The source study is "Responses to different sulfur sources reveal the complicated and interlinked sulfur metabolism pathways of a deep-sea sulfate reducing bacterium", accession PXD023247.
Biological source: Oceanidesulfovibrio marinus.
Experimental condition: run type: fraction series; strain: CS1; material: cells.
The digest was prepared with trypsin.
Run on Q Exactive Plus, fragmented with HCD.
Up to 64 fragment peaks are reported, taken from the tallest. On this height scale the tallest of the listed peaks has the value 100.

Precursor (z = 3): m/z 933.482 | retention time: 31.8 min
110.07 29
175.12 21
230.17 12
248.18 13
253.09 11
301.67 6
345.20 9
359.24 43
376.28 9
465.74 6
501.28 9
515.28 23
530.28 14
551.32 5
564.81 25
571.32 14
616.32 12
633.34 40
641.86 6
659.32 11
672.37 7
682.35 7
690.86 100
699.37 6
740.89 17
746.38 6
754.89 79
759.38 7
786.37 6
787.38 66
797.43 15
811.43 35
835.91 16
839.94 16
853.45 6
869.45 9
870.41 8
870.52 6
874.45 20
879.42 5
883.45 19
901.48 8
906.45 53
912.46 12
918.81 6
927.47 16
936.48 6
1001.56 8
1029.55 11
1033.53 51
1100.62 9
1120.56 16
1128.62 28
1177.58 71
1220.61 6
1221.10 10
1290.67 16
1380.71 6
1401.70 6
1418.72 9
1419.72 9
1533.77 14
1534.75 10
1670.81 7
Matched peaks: y1 +R 175.12, y3 +LA 359.24, y5 +PD 571.32, y6 +T 672.37, y8 +TY 936.48, y9 +P 1033.53, y10 +S 1120.56, y11 +G 1177.58, y12 +I 1290.67, y13 +Q 1418.72, y15 +HD 1670.81, y15++ 835.91, b1 +[TMT6plex]-D 345.20, b3 +RD 616.32, b6++ +SLN 465.74, b7 +V 1029.55, b7++ 515.28, b8 +V 1128.62, b8++ 564.81, b9++ +H 633.34, b10 +D 1380.71, b10++ 690.86, b11++ +Q 754.89, b12++ +I 811.43, b13++ +G 839.94, b14++ +S 883.45, b20++ 1220.61, y13-NH3 1401.70, b14-H2O++ 874.45, a7 1001.56, a8 1100.62, precursor-H2O+++ 927.47, HD internal 253.09, immonium H 110.07, intact tag 230.17, y13 isotope 1419.72
Interpretation: [TMT6plex]-DRDSLNVVHDQIGSPTYTPDLAR
Confidence: 0.99
Next best: none in contention
Monoisotopic mass: 2797.4198 Da
Bonds covered: 16 of 22
From protein: dTDP-4-dehydrorhamnose reductase (rfbD, A0A6P1ZIN2)
Precursor neutral mass: 2797.424 Da
Order not fixed by the main ion series: R2-D3, S4-N6, T16-Y17, P19-D20, L21-A22